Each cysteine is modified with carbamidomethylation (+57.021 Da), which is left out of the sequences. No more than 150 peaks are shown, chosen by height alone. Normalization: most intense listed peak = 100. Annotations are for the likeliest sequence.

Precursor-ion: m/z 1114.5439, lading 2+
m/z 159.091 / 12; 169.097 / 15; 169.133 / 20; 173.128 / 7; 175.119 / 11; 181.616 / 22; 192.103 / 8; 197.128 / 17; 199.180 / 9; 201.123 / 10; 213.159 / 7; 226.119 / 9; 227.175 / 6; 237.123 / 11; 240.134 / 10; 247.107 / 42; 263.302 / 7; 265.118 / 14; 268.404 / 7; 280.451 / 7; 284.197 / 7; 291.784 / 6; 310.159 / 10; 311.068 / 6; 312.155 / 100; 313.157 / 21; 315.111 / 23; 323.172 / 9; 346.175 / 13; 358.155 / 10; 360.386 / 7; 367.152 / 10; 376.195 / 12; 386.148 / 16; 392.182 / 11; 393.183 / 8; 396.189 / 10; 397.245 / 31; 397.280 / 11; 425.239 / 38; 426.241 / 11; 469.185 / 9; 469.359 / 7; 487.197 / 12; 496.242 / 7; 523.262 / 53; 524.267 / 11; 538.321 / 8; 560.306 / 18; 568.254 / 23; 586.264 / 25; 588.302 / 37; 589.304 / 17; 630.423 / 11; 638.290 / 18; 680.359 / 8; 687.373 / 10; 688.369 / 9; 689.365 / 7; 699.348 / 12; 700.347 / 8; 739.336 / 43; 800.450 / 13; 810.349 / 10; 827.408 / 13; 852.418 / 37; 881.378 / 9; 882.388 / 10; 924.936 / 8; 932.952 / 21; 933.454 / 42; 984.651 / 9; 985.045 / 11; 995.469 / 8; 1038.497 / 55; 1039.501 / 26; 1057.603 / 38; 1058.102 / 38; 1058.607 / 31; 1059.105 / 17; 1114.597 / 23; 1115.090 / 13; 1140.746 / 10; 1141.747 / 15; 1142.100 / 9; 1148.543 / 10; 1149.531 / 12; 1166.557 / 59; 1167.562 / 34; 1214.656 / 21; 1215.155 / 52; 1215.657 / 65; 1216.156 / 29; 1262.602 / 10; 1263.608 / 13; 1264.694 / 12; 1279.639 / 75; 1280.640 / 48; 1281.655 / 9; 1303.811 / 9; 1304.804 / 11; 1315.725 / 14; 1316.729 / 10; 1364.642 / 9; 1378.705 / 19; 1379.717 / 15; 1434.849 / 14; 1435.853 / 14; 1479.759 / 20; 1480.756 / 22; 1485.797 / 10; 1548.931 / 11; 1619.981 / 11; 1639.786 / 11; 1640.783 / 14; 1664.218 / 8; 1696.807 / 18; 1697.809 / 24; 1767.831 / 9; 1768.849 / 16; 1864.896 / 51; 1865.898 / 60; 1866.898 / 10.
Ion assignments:
y1	175.12
y3	376.20
y4	523.26
y5	638.29
y6	739.34
y7	852.42
y8	1038.50
y9	1166.56
y10	1279.64
y11	1378.71
y12	1479.76
y13	1639.79
y14	1696.81
y15	1767.83
y16	1864.90
y16++	932.95
b2	265.12
y9-H2O	1148.54
y9-NH3	1149.53
y10-NH3	1262.60
b2-H2O	247.11
b3-H2O	346.18
a2	237.12
int(PAG)	226.12
int(PAGC)	386.15
int(PAGCT)	487.20
int(PAGCTV)	586.26
W immonium	159.09
y4 iso1	524.27
y16++ iso1	933.45
y8 iso1	1039.50
y9 iso1	1167.56
y10-NH3 iso1	1263.61
y10 iso1	1280.64
y11 iso1	1379.72
y12 iso1	1480.76
y13 iso1	1640.78
y14 iso1	1697.81
y15 iso1	1768.85
y16 iso1	1865.90
y16 iso2	1866.90
ID: YTVPAGCTVIQWITDFSNR
Match confidence: 99%
Theoretical neutral mass: 2227.0732 Da | Precursor mass error: +0.0 ppm | Intensity explained: 45% | Measured neutral mass: 2227.073 Da | Order not fixed by the main ion series: Y1-T2, S17-N18

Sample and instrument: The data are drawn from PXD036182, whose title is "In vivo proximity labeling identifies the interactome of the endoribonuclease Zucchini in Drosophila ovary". Sample from Drosophila melanogaster. Sample conditions: material: ovary; genotype: transgenic Zucchini-TurboID; treatment: bait: Zucchini-TurboID; extract: streptavidin-enriched biotinylated peptides. The proteins had been digested by trypsin. For these measurements the instrument was Orbitrap Eclipse and fragmentation was done by HCD.